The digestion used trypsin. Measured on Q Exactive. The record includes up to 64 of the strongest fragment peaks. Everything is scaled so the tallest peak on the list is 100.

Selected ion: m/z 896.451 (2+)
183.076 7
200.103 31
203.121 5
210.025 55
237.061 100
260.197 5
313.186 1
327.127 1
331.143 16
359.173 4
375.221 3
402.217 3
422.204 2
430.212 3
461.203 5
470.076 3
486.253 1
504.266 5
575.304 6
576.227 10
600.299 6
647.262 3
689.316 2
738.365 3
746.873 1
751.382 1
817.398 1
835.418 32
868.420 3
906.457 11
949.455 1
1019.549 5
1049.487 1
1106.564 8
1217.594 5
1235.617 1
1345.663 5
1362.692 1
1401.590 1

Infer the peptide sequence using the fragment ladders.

In neutral form, the 2+ precursor at m/z 896.451 has a mass of 1790.887 Da.

y series, read from the C-terminus, beginning at water plus a proton (19.018):
y2 260.197: +241.179 = a gap, perhaps K + L/I
y3 375.221: +115.024 = D
y4 504.266: +129.045 = E
y5 575.304: +71.038 = A
y6 738.365: +163.061 = Y
y7 835.418: +97.053 = P
y8 906.457: +71.039 = A
y9 1019.549: +113.092 = L/I
y10 1106.564: +87.015 = S
y12 1362.692: +256.128 = a mass that would fit Q + Q
From the final y ion to the whole peptide (MH+): 429.20 = an unread stretch

b series from the N-terminal end, starting value H+ (1.007):
b2 200.103: +199.096 = a gap, perhaps A + Q
b3 331.143: +131.040 = M
b4 430.212: +99.069 = V
b 1217.594: +787.382 = an unread stretch

Combined: <199.096>MV<256.128>SLAPYAED<241.179>. These steps give only the mass of each gap. Leu and Ile weigh the same, so both are written L.

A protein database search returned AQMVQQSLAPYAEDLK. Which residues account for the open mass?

AQ accounts for the 199.096 gap (calc. 199.096).
QQ accounts for the 256.128 gap (calc. 256.117).
LK accounts for the 241.179 gap (calc. 241.179).
Calculated mass 1790.887 Da; observed 1790.887 Da.

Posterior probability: 0.99
Assignments:
183.076,b2-NH3
200.103,b2
260.197,y2
331.143,b3
359.173,int QMV
375.221,y3
402.217,a4
430.212,b4
461.203,int PYAE
486.253,y4-H2O
504.266,y4
575.304,y5
576.227,int PYAED
689.316,int PYAEDL
738.365,y6
835.418,y7
906.457,y8
1019.549,y9
1106.564,y10
1217.594,b11
1345.663,y12-NH3
1362.692,y12